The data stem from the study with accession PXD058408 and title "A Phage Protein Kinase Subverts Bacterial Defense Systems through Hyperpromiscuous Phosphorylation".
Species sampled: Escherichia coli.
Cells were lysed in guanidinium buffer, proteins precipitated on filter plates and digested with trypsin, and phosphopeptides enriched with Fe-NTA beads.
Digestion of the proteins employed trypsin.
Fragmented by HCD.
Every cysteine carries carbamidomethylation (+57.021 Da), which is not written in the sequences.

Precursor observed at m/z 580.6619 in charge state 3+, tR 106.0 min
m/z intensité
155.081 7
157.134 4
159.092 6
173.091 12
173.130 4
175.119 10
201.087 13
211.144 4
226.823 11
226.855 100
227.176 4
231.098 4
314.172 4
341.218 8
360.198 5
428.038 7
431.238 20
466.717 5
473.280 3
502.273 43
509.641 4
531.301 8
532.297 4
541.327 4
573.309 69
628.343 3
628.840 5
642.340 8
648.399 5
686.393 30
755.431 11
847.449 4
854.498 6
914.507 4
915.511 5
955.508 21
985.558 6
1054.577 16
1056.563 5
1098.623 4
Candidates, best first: {"AELEAKLAEVLAAANAR": "99%"}
Mods: none; Chemical formula: C75H130N22O25; Precursor error: +3.5 ppm; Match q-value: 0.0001; Organism: Escherichia coli; Neutral mass: 1738.964 Da; Order not fixed by the main ion series: A1-E2, E4-K6, N15-A16
Fragment ions: 175.119 is y1 +R, 360.198 is y3 +NA, 431.238 is y4 +A, 502.273 is y5 +A, 573.309 is y6 +A, 686.393 is y7 +L, 914.507 is y9 +EV, 1098.623 is y11 +LA, 201.087 is b2 +AE, 314.172 is b3 +L, 642.340 is b6 +EAK, 755.431 is b7 +L, 955.508 is b9 +AE, 1054.577 is b10 +V, 173.091 is a2